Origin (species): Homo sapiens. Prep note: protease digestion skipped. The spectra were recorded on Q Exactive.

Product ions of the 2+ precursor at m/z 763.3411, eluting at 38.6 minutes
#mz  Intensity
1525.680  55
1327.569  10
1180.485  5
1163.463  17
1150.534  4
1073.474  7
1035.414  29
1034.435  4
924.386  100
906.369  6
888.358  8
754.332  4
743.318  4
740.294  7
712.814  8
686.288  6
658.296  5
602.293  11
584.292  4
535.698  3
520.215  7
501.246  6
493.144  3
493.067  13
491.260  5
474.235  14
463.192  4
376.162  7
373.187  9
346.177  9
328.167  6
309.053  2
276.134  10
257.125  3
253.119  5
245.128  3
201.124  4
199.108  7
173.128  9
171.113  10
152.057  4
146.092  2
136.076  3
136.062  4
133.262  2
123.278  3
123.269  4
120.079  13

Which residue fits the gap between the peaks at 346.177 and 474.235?
The step is 128.058; glutamine (Q) has residue mass 128.059 and matches it.

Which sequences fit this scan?
TPFQQPSGYGSHGY
Probability: 99%
Other possibilities: -

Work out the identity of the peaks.
120.079  immonium F
136.076  immonium Y
171.113  a2
199.108  b2
245.128  int PF
257.125  int QQ
276.134  int FQ
328.167  b3-H2O
346.177  b3
373.187  int PFQ
376.162  y3
463.192  y4
474.235  b4
501.246  int PFQQ
520.215  y5
602.293  b5
712.814  y13 2+
740.294  y7
754.332  precursor-H2O 2+
906.369  y9-H2O
924.386  y9
1034.435  y10-H2O
1035.414  y10-NH3
1163.463  y11-NH3
1327.569  y12
1525.680  precursor

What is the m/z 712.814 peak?
The peak at m/z 712.814 is y13 2+: the last 13 residues (PFQQPSGYGSHGY), charge 2+.

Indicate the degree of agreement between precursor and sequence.
m/z calculated: 763.3390. Resulting error: +2.8 ppm.

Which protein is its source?
Ubiquitin-associated protein 2-like (UBAP2L, Q14157), residues 952 to 965.

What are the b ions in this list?
b2, b3, b4 and b5.